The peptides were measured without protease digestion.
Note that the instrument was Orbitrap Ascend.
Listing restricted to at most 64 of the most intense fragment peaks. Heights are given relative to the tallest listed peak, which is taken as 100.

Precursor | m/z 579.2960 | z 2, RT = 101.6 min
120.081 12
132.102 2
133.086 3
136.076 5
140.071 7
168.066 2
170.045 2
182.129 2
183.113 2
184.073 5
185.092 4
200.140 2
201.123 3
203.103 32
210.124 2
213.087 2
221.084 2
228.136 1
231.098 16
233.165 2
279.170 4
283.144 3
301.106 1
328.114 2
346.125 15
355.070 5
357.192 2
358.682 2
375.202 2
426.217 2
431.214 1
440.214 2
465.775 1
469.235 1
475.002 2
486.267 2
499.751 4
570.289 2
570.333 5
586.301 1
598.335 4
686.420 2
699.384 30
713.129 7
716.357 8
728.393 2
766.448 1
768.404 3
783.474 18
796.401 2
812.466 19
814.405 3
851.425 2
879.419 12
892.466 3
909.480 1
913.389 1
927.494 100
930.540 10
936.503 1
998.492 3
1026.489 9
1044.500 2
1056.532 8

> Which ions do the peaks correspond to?
120.081	imm(F)
132.102	y1
136.076	imm(Y)
203.103	a2
213.087	b2-H2O
231.098	b2
279.170	y2
328.114	b3-H2O
346.125	b3
358.682	b6(2+)
440.214	b7(2+)
486.267	int. DITR
570.289	prec-H2O(2+)
598.335	y4
699.384	y5
716.357	b6
812.466	y6
851.425	a7
879.419	b7
909.480	y7-H2O
927.494	y7
998.492	a8
1026.489	b8
1056.532	y8

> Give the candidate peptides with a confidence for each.
TEDITRYFL
ID confidence: 0.99
Other possibilities: -

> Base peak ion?
m/z 927.494 is assigned as y7, that is, the last 7 residues (DITRYFL), charge 1+.